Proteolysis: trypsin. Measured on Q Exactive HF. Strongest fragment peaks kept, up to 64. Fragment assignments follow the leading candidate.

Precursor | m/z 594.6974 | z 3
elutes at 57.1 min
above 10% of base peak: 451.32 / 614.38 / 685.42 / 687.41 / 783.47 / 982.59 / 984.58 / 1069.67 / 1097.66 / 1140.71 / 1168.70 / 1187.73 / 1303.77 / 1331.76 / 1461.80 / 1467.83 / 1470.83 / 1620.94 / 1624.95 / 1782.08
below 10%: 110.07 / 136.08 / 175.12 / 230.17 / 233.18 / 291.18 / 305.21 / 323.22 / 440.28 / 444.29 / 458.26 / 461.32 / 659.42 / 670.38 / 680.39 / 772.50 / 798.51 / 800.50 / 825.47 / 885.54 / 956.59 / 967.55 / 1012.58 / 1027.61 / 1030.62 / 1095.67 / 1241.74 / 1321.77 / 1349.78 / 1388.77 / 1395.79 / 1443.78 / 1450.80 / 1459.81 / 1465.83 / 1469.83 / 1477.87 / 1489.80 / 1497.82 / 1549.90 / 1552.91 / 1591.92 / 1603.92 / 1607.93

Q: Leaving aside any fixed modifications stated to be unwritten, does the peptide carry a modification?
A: Yes, the peptide bears a TMTpro tag on the N-terminus and a TMTpro tag on K10.

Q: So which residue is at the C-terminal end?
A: Lysine, written K.

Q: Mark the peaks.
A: prec 1782.08; b8 1168.70; a7 1069.67; y2 614.38; a8 1140.71; y1 451.32; b7 1097.66; b3 687.41; b6 984.58; y3 685.42; a9 1303.77; b9 1331.76; b4-NH3 783.47; y6 982.59; b3-NH3 670.38; Y immonium 136.08; b4 800.50; a4 772.50; a6 956.59; whole tag 305.21; b1 461.32; y5 885.54; a3 659.42; y7 1095.67; y9 1321.77; y4 798.51; b6-NH3 967.55

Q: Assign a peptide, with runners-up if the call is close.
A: [+304.2071]-RPELPSLAYK[+304.2071] [99%]